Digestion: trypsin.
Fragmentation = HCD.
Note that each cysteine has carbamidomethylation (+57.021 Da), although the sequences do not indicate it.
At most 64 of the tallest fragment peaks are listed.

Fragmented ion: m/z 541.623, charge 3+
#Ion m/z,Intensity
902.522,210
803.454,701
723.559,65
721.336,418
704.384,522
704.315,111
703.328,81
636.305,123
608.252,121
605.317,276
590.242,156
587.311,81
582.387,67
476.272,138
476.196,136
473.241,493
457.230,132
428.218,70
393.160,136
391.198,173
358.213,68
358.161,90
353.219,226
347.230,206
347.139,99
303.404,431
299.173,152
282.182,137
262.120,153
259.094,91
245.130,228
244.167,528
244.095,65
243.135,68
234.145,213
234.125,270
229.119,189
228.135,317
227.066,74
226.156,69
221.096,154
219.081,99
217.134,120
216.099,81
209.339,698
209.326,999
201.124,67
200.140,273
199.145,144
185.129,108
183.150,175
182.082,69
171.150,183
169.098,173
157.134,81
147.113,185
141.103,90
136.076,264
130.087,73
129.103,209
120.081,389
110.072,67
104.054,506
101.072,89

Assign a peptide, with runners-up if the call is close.
NFMTNIVVVEELSK [0.99]

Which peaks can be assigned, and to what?
147.11 -> y1 +K | 234.15 -> y2 +S | 347.23 -> y3 +L | 476.27 -> y4 +E | 605.32 -> y5 +E | 704.38 -> y6 +V | 803.45 -> y7 +V | 902.52 -> y8 +V | 262.12 -> b2 +NF | 393.16 -> b3 +M | 608.25 -> b5 +TN | 721.34 -> b6 +I | 129.10 -> y1-18 | 130.09 -> y1-17 | 587.31 -> y5-18 | 476.20 -> b4-18 | 590.24 -> b5-18 | 703.33 -> b6-18 | 704.32 -> b6-17 | 234.13 -> a2 | 347.14 -> int. MTN | 358.16 -> int. VEE | 457.23 -> int. VVEE | 104.05 -> imm(M) | 120.08 -> imm(F)

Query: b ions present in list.
b2, b3, b5 and b6.

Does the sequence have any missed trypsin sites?
No site was missed.